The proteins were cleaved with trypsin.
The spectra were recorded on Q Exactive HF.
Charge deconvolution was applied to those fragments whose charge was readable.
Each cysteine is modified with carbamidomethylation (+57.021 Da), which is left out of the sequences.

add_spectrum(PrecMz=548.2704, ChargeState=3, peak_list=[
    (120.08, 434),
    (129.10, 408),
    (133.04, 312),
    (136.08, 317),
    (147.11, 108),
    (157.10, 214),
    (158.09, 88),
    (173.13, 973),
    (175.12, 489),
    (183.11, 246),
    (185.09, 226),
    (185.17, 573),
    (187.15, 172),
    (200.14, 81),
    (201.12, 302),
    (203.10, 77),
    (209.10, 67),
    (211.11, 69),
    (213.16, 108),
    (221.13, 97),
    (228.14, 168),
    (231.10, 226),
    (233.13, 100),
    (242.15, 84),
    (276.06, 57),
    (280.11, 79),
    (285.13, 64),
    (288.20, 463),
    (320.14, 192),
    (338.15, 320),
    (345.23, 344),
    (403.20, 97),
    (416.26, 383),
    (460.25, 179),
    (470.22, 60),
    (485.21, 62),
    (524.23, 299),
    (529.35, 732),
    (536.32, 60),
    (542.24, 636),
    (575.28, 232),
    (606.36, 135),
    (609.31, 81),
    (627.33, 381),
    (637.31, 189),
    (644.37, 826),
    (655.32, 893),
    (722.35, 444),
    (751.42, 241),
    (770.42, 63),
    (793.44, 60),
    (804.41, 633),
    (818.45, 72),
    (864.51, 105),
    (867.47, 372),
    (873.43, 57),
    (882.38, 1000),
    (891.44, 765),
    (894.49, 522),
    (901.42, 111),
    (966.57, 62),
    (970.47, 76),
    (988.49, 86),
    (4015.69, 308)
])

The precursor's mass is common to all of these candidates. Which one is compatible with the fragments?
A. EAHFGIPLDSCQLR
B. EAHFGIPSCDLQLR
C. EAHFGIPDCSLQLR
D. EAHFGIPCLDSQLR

B, EAHFGIPSCDLQLR. Series b and y, matched ions: 9 for A, 12 for B, 10 for C and 9 for D.

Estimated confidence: secure, 99%
Peak annotations: 175.12: y1; 288.20: y2; 416.26: y3; 529.35: y4; 644.37: y5; 804.41: y6; 891.44: y7; 988.49: y8; 338.15: b3; 485.21: b4; 542.24: b5; 655.32: b6; 158.09: y1-17; 873.43: y7-18; 970.47: y8-18; 320.14: b3-18; 524.23: b5-18; 637.31: b6-18; 627.33: a6; 157.10: int PS-28; 185.09: int PS; 209.10: int AH; 242.15: int LQ; 276.06: int CD; 285.13: int HF; 120.08: imm(F); 133.04: imm(C(cam))